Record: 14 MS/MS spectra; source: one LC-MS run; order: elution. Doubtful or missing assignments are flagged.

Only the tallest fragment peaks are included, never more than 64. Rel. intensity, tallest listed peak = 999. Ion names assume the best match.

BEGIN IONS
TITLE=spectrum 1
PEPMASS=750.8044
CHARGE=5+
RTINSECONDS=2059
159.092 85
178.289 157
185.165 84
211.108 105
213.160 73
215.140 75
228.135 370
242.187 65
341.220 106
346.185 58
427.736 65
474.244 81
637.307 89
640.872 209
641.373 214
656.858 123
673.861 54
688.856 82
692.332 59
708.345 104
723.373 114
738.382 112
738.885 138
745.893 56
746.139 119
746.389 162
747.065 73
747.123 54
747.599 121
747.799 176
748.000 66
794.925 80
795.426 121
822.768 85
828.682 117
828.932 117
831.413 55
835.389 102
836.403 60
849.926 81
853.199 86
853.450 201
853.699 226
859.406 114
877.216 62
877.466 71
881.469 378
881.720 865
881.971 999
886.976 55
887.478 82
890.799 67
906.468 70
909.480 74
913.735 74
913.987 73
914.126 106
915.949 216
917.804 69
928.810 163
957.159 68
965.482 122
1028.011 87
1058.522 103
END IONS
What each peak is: 346.19 is y4; 474.24 is y5 +Q; 637.31 is y6 +Y; 708.35 is y7 +A; 836.40 is y8 +Q; 859.41 is y16(2+); 915.95 is y17(2+) +I; 965.48 is y18(2+) +V; 1058.52 is y19(2+) +W; 914.13 is y26(3+); 228.14 is b2 +VQ; 341.22 is b3 +L; 211.11 is b2-NH3; 159.09 is imm(W)
Candidates, best first:
- VQLVETVIKPALANGTWVIGDRHDLSTQAYQGGGR - highly likely
Modified residues: none
Formula: C165H265N49O51
Share of listed intensity explained: 20%

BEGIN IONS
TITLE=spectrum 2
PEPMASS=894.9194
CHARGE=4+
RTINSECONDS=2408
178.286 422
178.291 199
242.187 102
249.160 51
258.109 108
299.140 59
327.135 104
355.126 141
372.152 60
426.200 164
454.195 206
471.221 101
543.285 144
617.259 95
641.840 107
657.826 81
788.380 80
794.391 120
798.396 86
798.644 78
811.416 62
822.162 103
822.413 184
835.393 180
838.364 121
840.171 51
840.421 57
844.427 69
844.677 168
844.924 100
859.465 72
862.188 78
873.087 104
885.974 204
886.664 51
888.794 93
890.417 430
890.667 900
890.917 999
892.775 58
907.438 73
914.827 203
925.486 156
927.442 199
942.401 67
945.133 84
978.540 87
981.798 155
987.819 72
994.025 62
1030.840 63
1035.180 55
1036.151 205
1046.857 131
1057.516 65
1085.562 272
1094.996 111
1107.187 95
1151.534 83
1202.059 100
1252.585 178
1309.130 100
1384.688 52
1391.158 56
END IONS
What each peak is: 859.47 is y8; 1085.56 is y10 +PE; 543.29 is y10(2+); 1384.69 is y13 +PAM; 1095.00 is y19(2+); 1151.53 is y20(2+) +L; 1202.06 is y21(2+) +T; 1252.59 is y22(2+) +T; 835.39 is y22(3+); 1309.13 is y23(2+) +I; 873.09 is y23(3+); 927.44 is y24(3+) +Y; 981.80 is y25(3+) +Y; 1036.15 is y26(3+) +Y; 1107.19 is y28(3+) +NV; 258.11 is b2 +QE; 372.15 is b3 +N; 471.22 is b4 +V; 355.13 is b3-NH3; 454.20 is b4-NH3; 617.26 is b5-NH3; 942.40 is b7-H2O; 890.42 is p-H2O(4+); 890.67 is p-NH3(4+); 299.14 is int(YY-CO); 327.14 is int(YY); 890.92 is p-NH3(4+) isotope
Candidates, best first:
- QENVYYYITTLNENYHM(ox)PAMPEGAEEGIRK - more likely than not
- QENVYYYITTLNENYHMPAM(ox)PEGAEEGIRK - less likely
Localization is not certain.

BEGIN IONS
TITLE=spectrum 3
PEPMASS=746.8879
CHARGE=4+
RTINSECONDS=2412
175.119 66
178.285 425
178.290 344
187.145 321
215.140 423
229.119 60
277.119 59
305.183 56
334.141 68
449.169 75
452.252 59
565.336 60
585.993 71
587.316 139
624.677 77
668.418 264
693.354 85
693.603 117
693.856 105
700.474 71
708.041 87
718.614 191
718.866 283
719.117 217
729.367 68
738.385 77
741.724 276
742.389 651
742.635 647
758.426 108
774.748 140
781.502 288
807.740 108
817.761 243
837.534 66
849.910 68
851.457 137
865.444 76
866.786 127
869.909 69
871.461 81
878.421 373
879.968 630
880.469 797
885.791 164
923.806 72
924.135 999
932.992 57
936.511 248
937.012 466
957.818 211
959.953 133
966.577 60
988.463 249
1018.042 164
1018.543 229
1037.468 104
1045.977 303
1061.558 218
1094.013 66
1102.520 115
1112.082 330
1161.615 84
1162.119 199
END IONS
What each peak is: 305.18 is y3 +SAK; 452.25 is y4 +F; 565.34 is y5 +I; 865.44 is y8 +DNA; 849.91 is y14(2+); 878.42 is y15(2+) +G; 959.95 is y16(2+) +Y; 988.46 is y17(2+) +G; 1045.98 is y18(2+) +D; 1102.52 is y19(2+) +L; 668.42 is b6; 781.50 is b7 +I; 869.91 is y15-NH3(2+); 1037.47 is y18-NH3(2+); 1094.01 is y19-NH3(2+); 742.39 is p-H2O(4+); 742.64 is p-NH3(4+)
Candidates, best first:
- KPMVLVILDGYGYREEQQDNAIFSAK - highly likely
Modified residues: none
Formula: C134H210N34O41S
Share of listed intensity explained: 27%

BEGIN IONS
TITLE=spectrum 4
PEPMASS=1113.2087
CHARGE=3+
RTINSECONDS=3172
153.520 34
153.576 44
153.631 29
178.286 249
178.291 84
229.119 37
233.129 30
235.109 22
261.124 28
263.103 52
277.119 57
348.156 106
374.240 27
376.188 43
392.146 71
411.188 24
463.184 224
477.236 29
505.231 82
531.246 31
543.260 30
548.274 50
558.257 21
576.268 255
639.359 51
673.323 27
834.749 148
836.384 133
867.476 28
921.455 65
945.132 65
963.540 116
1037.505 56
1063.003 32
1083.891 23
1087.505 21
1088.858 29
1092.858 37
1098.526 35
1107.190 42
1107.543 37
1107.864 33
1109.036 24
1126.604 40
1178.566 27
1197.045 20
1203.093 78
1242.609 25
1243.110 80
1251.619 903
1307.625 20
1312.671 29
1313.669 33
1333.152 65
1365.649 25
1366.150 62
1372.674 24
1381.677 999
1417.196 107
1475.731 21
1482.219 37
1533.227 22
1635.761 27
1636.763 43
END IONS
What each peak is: 374.24 is y3 +NLK; 639.36 is y5 +QH; 963.54 is y8 +PNI; 1126.60 is y9 +Y; 1312.67 is y11 +GE; 1475.73 is y12 +Y; 1635.76 is y13 +C(cam); 1203.09 is y21(2+); 1251.62 is y22(2+) +P; 1333.15 is y23(2+) +Y; 1381.68 is y24(2+) +P; 1417.20 is y25(2+) +A; 229.12 is b2 +ID; 376.19 is b3 +F; 505.23 is b4 +E; 576.27 is b5 +A; 673.32 is b6 +P; 836.38 is b7 +Y; 1242.61 is y22-H2O(2+); 1243.11 is y22-NH3(2+); 1372.67 is y24-H2O(2+); 558.26 is b5-H2O; 477.24 is a4; 548.27 is a5; 233.13 is int(PY-CO); 235.11 is int(DF-CO); 261.12 is int(PY); 263.10 is int(DF); 277.12 is int(FE); 348.16 is int(FEA); 392.15 is int(DFE); 463.18 is int(DFEA); 1313.67 is y11 isotope; 1636.76 is y13 isotope
Candidates, best first:
- IDFEAPYPPLANGGFIC(cam)YGEYPNIQHNLK - almost certain
Modified residues: carbamidomethylation on C17
Formula: C155H221N37O44S
Share of listed intensity explained: 74%

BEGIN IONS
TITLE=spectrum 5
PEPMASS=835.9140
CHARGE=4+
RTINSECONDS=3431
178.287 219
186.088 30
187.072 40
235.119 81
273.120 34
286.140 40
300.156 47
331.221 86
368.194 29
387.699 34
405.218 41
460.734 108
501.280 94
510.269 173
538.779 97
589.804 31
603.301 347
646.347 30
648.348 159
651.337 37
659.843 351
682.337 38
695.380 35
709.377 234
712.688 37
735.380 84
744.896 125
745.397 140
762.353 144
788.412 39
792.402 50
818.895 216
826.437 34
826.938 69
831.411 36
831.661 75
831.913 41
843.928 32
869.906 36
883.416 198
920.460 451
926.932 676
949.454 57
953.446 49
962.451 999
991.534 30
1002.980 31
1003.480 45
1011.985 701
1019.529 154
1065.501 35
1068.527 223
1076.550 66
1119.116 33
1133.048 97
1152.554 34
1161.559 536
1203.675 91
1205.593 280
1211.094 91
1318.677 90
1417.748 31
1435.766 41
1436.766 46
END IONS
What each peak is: 331.22 is y2 +RR; 949.45 is y8; 682.34 is y12(2+); 762.35 is y13(2+) +C(cam); 818.90 is y14(2+) +L; 883.42 is y15(2+) +E; 926.93 is y16(2+) +S; 962.45 is y17(2+) +A; 1011.99 is y18(2+) +V; 1068.53 is y19(2+) +L; 712.69 is y19(3+); 1133.05 is y20(2+) +E; 1161.56 is y21(2+) +G; 1211.09 is y22(2+) +V; 501.28 is b5; 648.35 is b6 +F; 735.38 is b7 +S; 368.19 is b7(2+); 792.40 is b8 +G; 920.46 is b9 +Q; 460.73 is b9(2+); 1019.53 is b10 +V; 510.27 is b10(2+); 1076.55 is b11 +G; 538.78 is b11(2+); 1205.59 is b12 +E; 603.30 is b12(2+); 1318.68 is b13 +L; 659.84 is b13(2+); 1417.75 is b14 +V; 709.38 is b14(2+); 744.90 is b15(2+) +A; 788.41 is b16(2+) +S; 953.45 is y17-H2O(2+); 1002.98 is y18-H2O(2+); 1003.48 is y18-NH3(2+); 1152.55 is y21-H2O(2+); 387.70 is b8-H2O(2+); 843.93 is b17-H2O(2+); 991.53 is a10; 831.41 is p-H2O(4+); 831.66 is p-NH3(4+); 186.09 is int(GQ); 187.07 is int(GE); 273.12 is int(SGQ); 286.14 is int(VGE); 300.16 is int(GEL); 745.40 is b15(2+) isotope; 831.91 is p-NH3(4+) isotope
Candidates, best first:
- RGTSVFSGQVGELVASELC(cam)TVVDDGTMVDRR - almost certain
Modified residues: carbamidomethylation on C19
Formula: C138H230N42O50S2
Share of listed intensity explained: 90%

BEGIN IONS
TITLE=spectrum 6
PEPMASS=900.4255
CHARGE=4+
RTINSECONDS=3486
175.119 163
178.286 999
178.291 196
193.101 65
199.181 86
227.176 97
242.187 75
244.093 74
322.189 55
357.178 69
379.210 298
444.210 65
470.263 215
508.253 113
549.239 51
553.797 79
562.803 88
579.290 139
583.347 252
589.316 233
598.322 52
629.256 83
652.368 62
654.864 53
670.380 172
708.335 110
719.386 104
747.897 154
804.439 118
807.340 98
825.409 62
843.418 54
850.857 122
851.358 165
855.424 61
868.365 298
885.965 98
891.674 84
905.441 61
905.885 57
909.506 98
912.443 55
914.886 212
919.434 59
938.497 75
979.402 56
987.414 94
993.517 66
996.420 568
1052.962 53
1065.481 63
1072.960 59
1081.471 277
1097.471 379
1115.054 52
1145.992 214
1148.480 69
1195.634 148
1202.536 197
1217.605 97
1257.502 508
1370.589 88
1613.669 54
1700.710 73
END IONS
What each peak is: 175.12 is y1 +R; 322.19 is y2 +F; 379.21 is y3 +G; 508.25 is y4 +E; 579.29 is y5 +A; 708.34 is y6 +E; 868.37 is y7 +C(cam); 996.42 is y8 +Q; 1097.47 is y9 +T; 549.24 is y9(2+); 1257.50 is y10 +C(cam); 629.26 is y10(2+); 1370.59 is y11 +L; 1613.67 is y14 +GDA; 807.34 is y14(2+); 1700.71 is y15 +S; 850.86 is y15(2+); 914.89 is y16(2+) +Q; 1052.96 is y18(2+) +LY; 1081.47 is y19(2+) +G; 1145.99 is y20(2+) +E; 1202.54 is y21(2+) +L; 227.18 is b2 +II; 470.26 is b4 +NE; 583.35 is b5 +I; 670.38 is b6 +S; 909.51 is b9 +PAA; 1195.63 is b12 +NTA; 979.40 is y8-NH3; 905.89 is y16-H2O(2+); 987.41 is y17-H2O(2+); 1072.96 is y19-NH3(2+); 652.37 is b6-H2O; 199.18 is a2; 244.09 is int(NE); 357.18 is int(INE); 444.21 is int(NEIS); 851.36 is y15(2+) isotope
Candidates, best first:
- IINEISPAANTALEGLYQSGDALC(cam)TQC(cam)EAEGFR - almost certain
Modified residues: carbamidomethylation on C24 and carbamidomethylation on C27
Formula: C152H240N42O55S2
Share of listed intensity explained: 65%

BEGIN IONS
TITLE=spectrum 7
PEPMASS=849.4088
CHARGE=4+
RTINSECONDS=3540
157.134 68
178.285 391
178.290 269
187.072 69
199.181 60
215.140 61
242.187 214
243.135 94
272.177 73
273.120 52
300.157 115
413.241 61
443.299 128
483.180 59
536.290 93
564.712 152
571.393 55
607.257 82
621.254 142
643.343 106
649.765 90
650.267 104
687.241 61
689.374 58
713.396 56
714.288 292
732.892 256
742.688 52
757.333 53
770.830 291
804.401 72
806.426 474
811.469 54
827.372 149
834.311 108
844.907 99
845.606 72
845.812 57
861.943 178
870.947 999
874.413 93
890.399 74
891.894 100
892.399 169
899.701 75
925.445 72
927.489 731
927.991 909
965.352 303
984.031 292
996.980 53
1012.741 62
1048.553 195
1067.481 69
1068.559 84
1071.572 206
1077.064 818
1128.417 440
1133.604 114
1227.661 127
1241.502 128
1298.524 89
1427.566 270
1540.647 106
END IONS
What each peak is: 443.30 is y4; 571.39 is y5 +K; 689.37 is y12(2+); 732.89 is y13(2+) +S; 806.43 is y14(2+) +F; 870.95 is y15(2+) +E; 927.49 is y16(2+) +I; 984.03 is y17(2+) +L; 1048.55 is y18(2+) +E; 1077.06 is y19(2+) +G; 1133.60 is y20(2+) +L; 650.27 is b11(2+); 892.40 is b15(2+); 861.94 is y15-H2O(2+); 1068.56 is y19-NH3(2+); 844.91 is p-H2O(4+); 187.07 is int(GE); 215.14 is int(EL-CO); 243.14 is int(EL); 300.16 is int(LGE); 413.24 is int(LGEL); 927.99 is y16(2+) isotope
Candidates, best first:
- C(cam)SDHTAFM(ox)YLGELIEFSNTDDLFTKPAKK - highly likely
Modified residues: carbamidomethylation on C1 and oxidation on M8
Formula: C151H228N36O49S2
Share of listed intensity explained: 53%

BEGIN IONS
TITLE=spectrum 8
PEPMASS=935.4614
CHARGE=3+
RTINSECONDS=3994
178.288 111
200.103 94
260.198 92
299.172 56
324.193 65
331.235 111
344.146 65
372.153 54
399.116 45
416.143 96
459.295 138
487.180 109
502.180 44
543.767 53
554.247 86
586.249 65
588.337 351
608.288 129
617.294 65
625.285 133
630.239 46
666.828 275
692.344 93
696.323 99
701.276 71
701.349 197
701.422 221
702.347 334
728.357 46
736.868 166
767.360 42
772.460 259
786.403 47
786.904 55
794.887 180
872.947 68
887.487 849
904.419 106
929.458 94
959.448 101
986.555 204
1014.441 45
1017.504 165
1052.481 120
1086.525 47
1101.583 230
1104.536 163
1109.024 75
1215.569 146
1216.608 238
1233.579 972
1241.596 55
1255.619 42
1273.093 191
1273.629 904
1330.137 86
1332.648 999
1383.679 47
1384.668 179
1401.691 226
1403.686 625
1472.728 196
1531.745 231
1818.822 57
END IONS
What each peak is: 260.20 is y2 +IK; 331.24 is y3 +A; 459.30 is y4 +Q; 588.34 is y5 +E; 701.42 is y6 +I; 772.46 is y7 +A; 887.49 is y8 +D; 986.56 is y9 +V; 1101.58 is y10 +D; 1216.61 is y11 +D; 1273.63 is y12 +G; 1401.69 is y13 +Q; 701.35 is y13(2+); 1472.73 is y14 +A; 736.87 is y14(2+); 786.40 is y15(2+) +V; 324.19 is b3 +(pyro)-QVI; 554.25 is b5 +DD; 625.29 is b6 +A; 696.32 is b7 +A; 767.36 is b8 +A; 904.42 is b9 +H; 1017.50 is b10 +L; 1104.54 is b11 +S; 1233.58 is b12 +E; 617.29 is b12(2+); 1332.65 is b13 +V; 666.83 is b13(2+); 1403.69 is b14 +A; 702.35 is b14(2+); 1531.75 is b15 +Q; 794.89 is b16(2+) +G; 1818.82 is b18 +DD; 959.45 is b19(2+) +V; 1052.48 is b21(2+) +DA; 1109.02 is b22(2+) +I; 1273.09 is b25(2+) +EQA; 1255.62 is y12-H2O; 1383.68 is y13-H2O; 1384.67 is y13-NH3; 692.34 is y13-H2O(2+); 728.36 is y14-NH3(2+); 1086.53 is b11-H2O; 543.77 is b11-H2O(2+); 1215.57 is b12-H2O; 608.29 is b12-H2O(2+); 929.46 is p-H2O(3+); 200.10 is int(AQ); 299.17 is int(VAQ); 344.15 is int(IDD); 372.15 is int(AQGD); 416.14 is int(QGDD); 786.90 is y15(2+) isotope
Candidates, best first:
- (pyro)-QVIDDAAAHLSEVAQGDDVDAIEQAIK - almost certain
Modified residues: cyclisation to pyroglutamate on the N-terminus
Formula: C119H190N32O46
Share of listed intensity explained: 94%

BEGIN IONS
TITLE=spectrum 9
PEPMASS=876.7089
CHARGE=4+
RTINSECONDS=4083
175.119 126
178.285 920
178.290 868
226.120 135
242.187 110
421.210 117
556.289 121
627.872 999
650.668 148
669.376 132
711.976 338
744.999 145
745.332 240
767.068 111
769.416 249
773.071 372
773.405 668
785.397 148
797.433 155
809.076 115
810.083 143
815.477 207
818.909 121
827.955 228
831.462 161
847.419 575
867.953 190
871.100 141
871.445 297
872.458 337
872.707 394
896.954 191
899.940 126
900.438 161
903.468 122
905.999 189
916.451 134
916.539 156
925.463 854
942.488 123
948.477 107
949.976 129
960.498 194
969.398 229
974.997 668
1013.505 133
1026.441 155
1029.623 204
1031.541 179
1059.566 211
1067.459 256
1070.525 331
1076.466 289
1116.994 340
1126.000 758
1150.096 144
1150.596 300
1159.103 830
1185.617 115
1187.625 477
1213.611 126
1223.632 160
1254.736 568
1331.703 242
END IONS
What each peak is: 818.91 is y16(2+); 847.42 is y17(2+) +G; 896.95 is y18(2+) +V; 925.46 is y19(2+) +G; 975.00 is y20(2+) +V; 1031.54 is y21(2+) +I; 1159.10 is y24(2+) +PGT; 773.07 is y24(3+); 556.29 is b6; 669.38 is b7 +L; 797.43 is b8 +Q; 960.50 is b9 +Y; 1059.57 is b10 +V; 1187.63 is b11 +Q; 916.45 is y19-H2O(2+); 1150.10 is y24-H2O(2+); 1150.60 is y24-NH3(2+); 942.49 is b9-H2O; 872.46 is p-NH3(4+); 773.41 is y24(3+) isotope; 872.71 is p-NH3(4+) isotope
Candidates, best first:
- AVGWAALQYVQPGTIVGVGTGSTAAHFIDALGTM(ox)K - highly likely
Modified residues: oxidation on M34
Formula: C158H247N41O47S
Share of listed intensity explained: 39%

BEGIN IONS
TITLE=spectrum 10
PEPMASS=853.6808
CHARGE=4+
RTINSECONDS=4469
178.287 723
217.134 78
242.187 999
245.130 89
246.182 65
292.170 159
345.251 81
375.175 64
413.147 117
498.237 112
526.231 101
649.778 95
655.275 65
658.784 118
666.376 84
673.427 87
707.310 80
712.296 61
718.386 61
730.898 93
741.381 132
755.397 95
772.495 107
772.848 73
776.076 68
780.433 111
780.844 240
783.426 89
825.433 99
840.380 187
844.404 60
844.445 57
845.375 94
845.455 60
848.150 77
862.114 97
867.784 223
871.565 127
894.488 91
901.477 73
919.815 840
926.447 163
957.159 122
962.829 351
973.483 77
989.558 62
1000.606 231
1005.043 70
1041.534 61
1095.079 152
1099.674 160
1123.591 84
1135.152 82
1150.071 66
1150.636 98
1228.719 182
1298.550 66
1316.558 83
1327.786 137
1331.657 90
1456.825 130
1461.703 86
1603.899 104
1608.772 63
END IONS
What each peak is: 825.43 is y14(2+); 1095.08 is y19(2+); 776.08 is y20(3+) +H; 867.78 is y22(3+) +QF; 919.82 is y24(3+) +GV; 962.83 is y25(3+) +E; 413.15 is b3 +(pyro)-QWD; 526.23 is b4 +L; 655.28 is b5 +E; 712.30 is b6 +G; 498.24 is a4
Candidates, best first:
- (pyro)-QWDLEGVQFHPESILSEQGHQLLANFLHR - highly likely
Modified residues: cyclisation to pyroglutamate on the N-terminus
Formula: C155H227N43O45
Share of listed intensity explained: 24%

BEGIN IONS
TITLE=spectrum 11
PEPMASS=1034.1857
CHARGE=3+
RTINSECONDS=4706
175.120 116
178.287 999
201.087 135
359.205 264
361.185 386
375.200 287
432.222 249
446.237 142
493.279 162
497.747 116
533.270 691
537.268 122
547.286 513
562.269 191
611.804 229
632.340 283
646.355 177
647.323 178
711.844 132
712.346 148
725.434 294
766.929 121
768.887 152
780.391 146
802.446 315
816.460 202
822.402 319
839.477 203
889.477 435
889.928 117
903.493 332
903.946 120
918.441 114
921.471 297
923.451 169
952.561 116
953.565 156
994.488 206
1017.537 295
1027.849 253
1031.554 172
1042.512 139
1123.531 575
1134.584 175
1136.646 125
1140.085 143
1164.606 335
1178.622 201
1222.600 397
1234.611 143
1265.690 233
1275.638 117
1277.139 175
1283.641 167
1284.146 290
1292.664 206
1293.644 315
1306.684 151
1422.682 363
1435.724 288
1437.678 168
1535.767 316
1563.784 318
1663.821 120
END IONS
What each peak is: 537.27 is y5; 822.40 is y8 +GDL; 921.47 is y9 +V; 1134.58 is y11 +NV; 1437.68 is y14 +DGM; 889.93 is y17(2+) +PLM; 918.44 is y18(2+) +G; 1136.65 is b10; 1265.69 is b11 +E; 766.93 is b14(2+) +GPL; 1140.09 is b21(2+); 632.34 is y6-H2O
Candidates, best first:
- QQATRPIEVIEGPLMDGMNVVGDLFGEGK - highly likely
Modified residues: none
Formula: C134H218N36O44S2
Share of listed intensity explained: 14%

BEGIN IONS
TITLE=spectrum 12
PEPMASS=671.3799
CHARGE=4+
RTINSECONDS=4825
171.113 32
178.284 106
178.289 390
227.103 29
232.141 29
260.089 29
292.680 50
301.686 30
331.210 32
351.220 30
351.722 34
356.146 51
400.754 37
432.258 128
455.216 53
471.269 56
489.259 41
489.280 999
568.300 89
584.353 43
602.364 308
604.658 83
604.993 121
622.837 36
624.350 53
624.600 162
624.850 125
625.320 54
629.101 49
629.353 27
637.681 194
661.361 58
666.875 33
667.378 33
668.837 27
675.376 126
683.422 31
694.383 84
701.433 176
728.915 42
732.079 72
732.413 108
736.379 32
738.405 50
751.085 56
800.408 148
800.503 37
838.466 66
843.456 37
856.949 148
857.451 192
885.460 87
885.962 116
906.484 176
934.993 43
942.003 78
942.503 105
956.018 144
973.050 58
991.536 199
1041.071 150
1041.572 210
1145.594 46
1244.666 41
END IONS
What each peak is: 232.14 is y2 +GR; 331.21 is y3 +V; 432.26 is y4 +T; 489.28 is y5 +G; 602.36 is y6 +L; 301.69 is y6(2+); 701.43 is y7 +V; 351.22 is y7(2+); 800.50 is y8 +V; 400.75 is y8(2+); 973.05 is y19(2+); 171.11 is b2 +GL; 625.32 is b6; 738.41 is b7 +I; 856.95 is b16(2+); 885.46 is b17(2+) +G; 942.00 is b18(2+) +I; 991.54 is b19(2+) +V; 1041.07 is b20(2+) +V; 471.27 is y5-H2O; 584.35 is y6-H2O; 292.68 is y6-H2O(2+); 683.42 is y7-H2O; 666.88 is p-H2O(4+); 227.10 is int(PE); 356.15 is int(PEE); 455.22 is int(PEEV); 568.30 is int(PEEVI); 857.45 is b16(2+) isotope; 885.96 is b17(2+) isotope; 942.50 is b18(2+) isotope; 1041.57 is b20(2+) isotope
Candidates, best first:
- GLPEEVIPDLAEHLQAGIVVLGTVGR - highly likely
Modified residues: none
Formula: C120H200N32O37
Share of listed intensity explained: 57%

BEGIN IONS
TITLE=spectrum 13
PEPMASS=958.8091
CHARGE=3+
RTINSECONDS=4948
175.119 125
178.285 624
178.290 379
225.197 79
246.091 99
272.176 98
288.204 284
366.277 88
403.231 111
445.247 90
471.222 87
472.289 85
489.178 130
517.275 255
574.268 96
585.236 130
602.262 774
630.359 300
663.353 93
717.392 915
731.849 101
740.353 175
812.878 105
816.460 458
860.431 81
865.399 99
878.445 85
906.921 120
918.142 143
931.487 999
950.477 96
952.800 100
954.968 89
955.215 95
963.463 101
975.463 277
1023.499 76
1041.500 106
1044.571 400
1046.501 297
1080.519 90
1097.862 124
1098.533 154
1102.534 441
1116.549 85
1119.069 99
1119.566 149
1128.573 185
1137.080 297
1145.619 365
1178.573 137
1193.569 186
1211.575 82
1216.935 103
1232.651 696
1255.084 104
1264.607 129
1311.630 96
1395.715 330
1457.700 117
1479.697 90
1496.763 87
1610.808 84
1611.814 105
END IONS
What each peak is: 175.12 is y1 +R; 288.20 is y2 +L; 403.23 is y3 +D; 517.28 is y4 +N; 630.36 is y5 +L; 717.39 is y6 +S; 816.46 is y7 +V; 931.49 is y8 +D; 1044.57 is y9 +L; 1145.62 is y10 +T; 1232.65 is y11 +S; 1395.72 is y12 +Y; 1496.76 is y13 +T; 1610.81 is y14 +N; 950.48 is y17(2+) +AFA; 1137.08 is y20(2+) +PLY; 246.09 is b2 +MN; 489.18 is b4 +EN; 602.26 is b5 +L; 975.46 is b8 +PLY; 1046.50 is b9 +A; 1193.57 is b10 +F; 1264.61 is b11 +A; 1479.70 is b13 +NT; 1023.50 is y18-NH3(2+); 585.24 is b5-NH3; 574.27 is a5; 952.80 is p-H2O(3+); 445.25 is int(PLYA); 471.22 is int(NENL); 663.35 is int(PLYAFA); 1611.81 is y14 isotope
Candidates, best first:
- MNENLPLYAFANTYSTLDVSLNDLR - almost certain
Modified residues: none
Formula: C127H196N32O42S
Share of listed intensity explained: 65%

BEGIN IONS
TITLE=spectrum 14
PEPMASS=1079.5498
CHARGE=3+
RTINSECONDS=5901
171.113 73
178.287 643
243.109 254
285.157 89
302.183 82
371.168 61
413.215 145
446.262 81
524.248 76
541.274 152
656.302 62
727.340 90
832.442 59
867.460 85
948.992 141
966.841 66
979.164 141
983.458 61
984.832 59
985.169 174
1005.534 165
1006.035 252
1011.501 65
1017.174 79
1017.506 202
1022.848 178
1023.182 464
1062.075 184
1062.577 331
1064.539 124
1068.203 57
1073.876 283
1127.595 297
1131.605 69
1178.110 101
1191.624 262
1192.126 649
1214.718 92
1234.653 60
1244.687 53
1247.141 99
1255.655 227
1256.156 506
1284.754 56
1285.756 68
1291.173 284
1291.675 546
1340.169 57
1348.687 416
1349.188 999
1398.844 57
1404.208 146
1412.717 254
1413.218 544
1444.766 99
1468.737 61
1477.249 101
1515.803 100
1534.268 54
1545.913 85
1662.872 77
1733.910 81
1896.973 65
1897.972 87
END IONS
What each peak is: 446.26 is y4; 1131.61 is y10; 1244.69 is y11 +L; 1444.77 is y13 +AE; 1515.80 is y14 +A; 1662.87 is y15 +F; 1733.91 is y16 +A; 867.46 is y16(2+); 1896.97 is y17 +Y; 948.99 is y17(2+); 1005.53 is y18(2+) +I; 1062.08 is y19(2+) +I; 1127.60 is y20(2+) +M; 1191.62 is y21(2+) +Q; 1255.66 is y22(2+) +Q; 1291.17 is y23(2+) +A; 1348.69 is y24(2+) +D; 1412.72 is y25(2+) +Q; 984.83 is y26(3+) +Q; 1022.85 is y27(3+) +N; 171.11 is b2 +GI; 285.16 is b3 +N; 413.22 is b4 +Q; 541.27 is b5 +Q; 656.30 is b6 +D; 727.34 is b7 +A; 983.46 is b9 +QQ; 1247.14 is y22-NH3(2+); 1340.17 is y24-NH3(2+); 1404.21 is y25-NH3(2+); 524.25 is b5-NH3; 1073.88 is p-NH3(3+); 371.17 is int(NQQ); 985.17 is y26(3+) isotope; 1006.04 is y18(2+) isotope; 1023.18 is y27(3+) isotope; 1062.58 is y19(2+) isotope; 1192.13 is y21(2+) isotope; 1256.16 is y22(2+) isotope; 1291.68 is y23(2+) isotope; 1349.19 is y24(2+) isotope; 1413.22 is y25(2+) isotope; 1897.97 is y17 isotope
Candidates, best first:
- GINQQDAQQMIIYAFAAELTEALRDEGLK - almost certain
Modified residues: none
Formula: C141H226N38O47S
Share of listed intensity explained: 78%

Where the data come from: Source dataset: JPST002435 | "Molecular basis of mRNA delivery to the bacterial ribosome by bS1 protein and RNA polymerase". Species: Escherichia coli. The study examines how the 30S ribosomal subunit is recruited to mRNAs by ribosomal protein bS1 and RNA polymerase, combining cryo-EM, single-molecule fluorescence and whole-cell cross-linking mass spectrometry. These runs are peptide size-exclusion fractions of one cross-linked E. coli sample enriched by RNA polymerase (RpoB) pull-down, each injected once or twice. Recorded for this sample: fraction: peptide SEC fraction 6. Protease: trypsin. Tandem mass spectra were obtained on Orbitrap Fusion Lumos by means of HCD fragmentation.